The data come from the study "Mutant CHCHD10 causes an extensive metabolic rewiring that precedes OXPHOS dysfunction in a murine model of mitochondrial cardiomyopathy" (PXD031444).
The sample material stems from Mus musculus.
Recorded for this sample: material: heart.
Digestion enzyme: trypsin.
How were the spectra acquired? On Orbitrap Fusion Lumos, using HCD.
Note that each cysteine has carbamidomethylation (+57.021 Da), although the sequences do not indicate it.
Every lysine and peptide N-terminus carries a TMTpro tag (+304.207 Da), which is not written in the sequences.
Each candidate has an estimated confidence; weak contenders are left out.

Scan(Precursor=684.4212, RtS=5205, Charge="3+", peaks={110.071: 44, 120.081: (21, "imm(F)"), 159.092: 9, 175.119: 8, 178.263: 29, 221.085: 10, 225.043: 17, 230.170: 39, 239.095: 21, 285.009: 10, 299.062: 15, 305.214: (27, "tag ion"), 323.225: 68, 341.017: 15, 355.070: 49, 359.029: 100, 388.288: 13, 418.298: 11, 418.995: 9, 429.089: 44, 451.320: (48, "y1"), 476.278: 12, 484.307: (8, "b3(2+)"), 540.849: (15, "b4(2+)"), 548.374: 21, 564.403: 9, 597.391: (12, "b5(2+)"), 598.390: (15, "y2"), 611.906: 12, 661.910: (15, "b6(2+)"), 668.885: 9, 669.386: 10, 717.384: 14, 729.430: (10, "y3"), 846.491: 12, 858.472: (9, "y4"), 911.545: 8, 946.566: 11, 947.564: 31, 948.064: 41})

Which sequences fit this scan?
1. KETLLEMFK (very strong, 99%)

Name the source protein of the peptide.
Threonine--tRNA ligase 1, cytoplasmic (Tars1, Q9D0R2), residues 222 to 230.

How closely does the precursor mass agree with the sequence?
m/z calculated: 684.4179. Resulting error: +4.8 ppm.

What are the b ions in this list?
b3, b4, b5 and b6.

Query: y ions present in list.
y1, y2, y3 and y4.